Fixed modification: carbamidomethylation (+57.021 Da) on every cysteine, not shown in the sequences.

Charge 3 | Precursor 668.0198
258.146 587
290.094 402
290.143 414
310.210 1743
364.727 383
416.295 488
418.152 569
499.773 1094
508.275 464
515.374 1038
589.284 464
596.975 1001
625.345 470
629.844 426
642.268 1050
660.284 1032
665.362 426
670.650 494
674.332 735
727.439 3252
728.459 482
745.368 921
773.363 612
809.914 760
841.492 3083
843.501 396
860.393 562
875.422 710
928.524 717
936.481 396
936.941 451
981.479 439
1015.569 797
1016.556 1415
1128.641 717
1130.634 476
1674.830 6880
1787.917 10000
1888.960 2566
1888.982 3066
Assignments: [(416.295, "y_3 +IKR"), (515.374, "y_4 +V"), (727.439, "y_6 +PD"), (841.492, "y_7 +N"), (928.524, "y_8 +S"), (1015.569, "y_9 +S"), (508.275, "y_9²⁺"), (1128.641, "y_10 +I"), (1674.830, "y_16"), (1787.917, "y_17 +L"), (1888.960, "y_18 +T"), (674.332, "b_7"), (745.368, "b_8 +A"), (499.773, "y_9-NH3²⁺"), (936.481, "y_18-NH3²⁺"), (310.210, "b_3-H2O"), (258.146, "internal LGS")]
Proposed peptides:
1) ITLGSSDAEISSNPDVIKR (prob. 0.99)
PTMs: none
Molecular formula: C84H144N24O32
Calculated monoisotopic mass: 2001.0378 Da
Error: -0.1 ppm
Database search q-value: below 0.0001

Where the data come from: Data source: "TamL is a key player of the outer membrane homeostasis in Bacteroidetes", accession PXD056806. Sample source (organism): Flavobacterium johnsoniae. Sample conditions: medium: CYE medium. The peptides come from proteins digested with trypsin. Instrument: timsTOF Pro.